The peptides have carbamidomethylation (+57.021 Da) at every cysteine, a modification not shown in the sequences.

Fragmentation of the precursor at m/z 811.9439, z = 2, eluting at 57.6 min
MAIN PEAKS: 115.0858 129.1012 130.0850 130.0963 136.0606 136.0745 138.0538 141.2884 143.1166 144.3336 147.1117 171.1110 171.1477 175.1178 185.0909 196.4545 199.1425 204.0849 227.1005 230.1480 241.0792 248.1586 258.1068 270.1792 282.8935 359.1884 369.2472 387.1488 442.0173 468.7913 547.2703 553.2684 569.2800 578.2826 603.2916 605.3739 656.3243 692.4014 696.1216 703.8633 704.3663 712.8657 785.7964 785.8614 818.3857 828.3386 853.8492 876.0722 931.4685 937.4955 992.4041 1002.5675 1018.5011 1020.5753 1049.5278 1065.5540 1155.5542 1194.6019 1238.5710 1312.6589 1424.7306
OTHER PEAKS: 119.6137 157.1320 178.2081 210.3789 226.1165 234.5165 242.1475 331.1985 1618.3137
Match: VVLGVHSLSQPEETK
How sure: very high
Alternatives: none in contention
Modified residues: none | Precursor mass error: +3.5 ppm | Cleavages seen: 10 of 14 | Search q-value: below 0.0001 | Protein match: trypsin (cfd, A0A671XUH9)
Fragment assignments:
- 147.1117: y1
- 1018.5011: y9
- 1155.5542: y10
- 603.2916: y5
- 712.8657: y13(2+)
- 129.1012: y1-H2O
- 369.2472: b4
- 199.1425: b2
- 578.2826: y10(2+)
- 171.1477: a2
- 248.1586: y2
- 130.0850: y1-NH3
- 1020.5753: b10
- 227.1005: int PE
- 656.3243: y12(2+)
- 931.4685: y8
- 1424.7306: y13
- 704.3663: y13-H2O(2+) M+1
- 143.1166: int LG-CO
- 569.2800: y10-H2O(2+)
- 1002.5675: b10-H2O
- 692.4014: b7
- 703.8633: y13-H2O(2+)
- 818.3857: y7
- 605.3739: b6
- 171.1110: int LG
- 359.1884: y3-H2O
- 230.1480: y2-H2O
- 270.1792: int VLG
- 226.1165: int QP

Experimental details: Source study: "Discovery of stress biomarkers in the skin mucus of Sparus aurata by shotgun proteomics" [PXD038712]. Sampled organism(s): Sparus aurata. Sample conditions: material: skin mucus; treatment: hypoxia. Digestion of the proteins employed trypsin. The data come from Q Exactive.